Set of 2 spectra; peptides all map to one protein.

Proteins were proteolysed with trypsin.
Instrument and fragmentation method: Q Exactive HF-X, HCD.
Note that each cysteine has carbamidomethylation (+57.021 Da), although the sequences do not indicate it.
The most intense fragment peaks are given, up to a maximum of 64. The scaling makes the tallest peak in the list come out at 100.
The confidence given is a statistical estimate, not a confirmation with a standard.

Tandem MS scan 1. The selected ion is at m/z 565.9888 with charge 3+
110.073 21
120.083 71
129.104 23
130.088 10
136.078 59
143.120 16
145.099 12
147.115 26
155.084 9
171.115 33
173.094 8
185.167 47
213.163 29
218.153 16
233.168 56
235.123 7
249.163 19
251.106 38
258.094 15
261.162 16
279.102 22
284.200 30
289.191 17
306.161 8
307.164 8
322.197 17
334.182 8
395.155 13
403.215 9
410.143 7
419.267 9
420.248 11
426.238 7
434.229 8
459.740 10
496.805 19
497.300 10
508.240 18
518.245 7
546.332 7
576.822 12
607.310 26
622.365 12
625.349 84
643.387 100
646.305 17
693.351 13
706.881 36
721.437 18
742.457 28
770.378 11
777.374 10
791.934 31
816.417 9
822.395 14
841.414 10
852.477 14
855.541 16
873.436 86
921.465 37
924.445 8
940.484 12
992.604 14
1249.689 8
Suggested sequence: LGLYPCHLVPGTVAAK
Est. probability: 0.99
Assignments:
147.115	y1
218.153	y2
289.191	y3
145.099	y3(2+)
546.332	y6
643.387	y7
322.197	y7(2+)
742.457	y8
855.541	y9
992.604	y10
496.805	y10(2+)
576.822	y11(2+)
1249.689	y12
625.349	y12(2+)
706.881	y13(2+)
791.934	y15(2+)
171.115	b2
284.200	b3
841.414	b7
129.104	y1-18
130.088	y1-17
419.267	y9-18(2+)
143.120	a2
155.084	int(PG)
185.167	int(LV-28)
213.163	int(LV)
258.094	int(PC)
334.182	int(GLY)
395.155	int(PCH)
426.238	int(PGTVA)
508.240	int(PCHL)
607.310	int(PCHLV)
110.073	imm. H
136.078	imm. Y

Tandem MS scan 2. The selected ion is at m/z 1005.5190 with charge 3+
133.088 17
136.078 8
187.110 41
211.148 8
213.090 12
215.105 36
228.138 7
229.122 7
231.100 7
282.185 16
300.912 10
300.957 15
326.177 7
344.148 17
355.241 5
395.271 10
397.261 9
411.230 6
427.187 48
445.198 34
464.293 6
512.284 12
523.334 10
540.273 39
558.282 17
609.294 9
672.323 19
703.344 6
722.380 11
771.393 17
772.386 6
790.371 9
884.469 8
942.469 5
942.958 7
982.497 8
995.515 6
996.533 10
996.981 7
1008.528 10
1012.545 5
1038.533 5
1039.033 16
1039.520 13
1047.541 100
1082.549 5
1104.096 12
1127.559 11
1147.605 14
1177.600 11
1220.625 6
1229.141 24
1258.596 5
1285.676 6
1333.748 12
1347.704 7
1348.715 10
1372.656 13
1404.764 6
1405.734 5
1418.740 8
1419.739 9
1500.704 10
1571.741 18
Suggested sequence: DVETLYSIPLALQAQNMDQIVCDHLK
Est. probability: 0.99
Assignments:
397.261	y3
512.284	y4
672.323	y5
771.393	y6
884.469	y7
1012.545	y8
1127.559	y9
1258.596	y10
1372.656	y11
1500.704	y12
1571.741	y13
942.469	y16(2+)
1047.541	y18(2+)
1104.096	y19(2+)
1147.605	y20(2+)
1229.141	y21(2+)
1285.676	y22(2+)
215.105	b2
344.148	b3
445.198	b4
558.282	b5
995.515	y8-17
1038.533	y18-18(2+)
1039.033	y18-17(2+)
1220.625	y21-17(2+)
427.187	b4-18
540.273	b5-18
703.344	b6-18
790.371	b7-18
187.110	a2
211.148	int(IP)
213.090	int(ET-18)
229.122	int(VE)
231.100	int(ET)
282.185	int(PLA)
395.271	int(IPLA)
523.334	int(PLALQ)
136.078	imm. Y

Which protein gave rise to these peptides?
CTP synthase (pyrG, A0AAW8REQ4, Carnobacterium divergens).

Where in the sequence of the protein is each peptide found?
DVETLYSIPLALQAQNMDQIVCDHLK (241-266), LGLYPCHLVPGTVAAK (433-448).

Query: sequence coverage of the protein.
That is 42 of 533 residues, so 8%.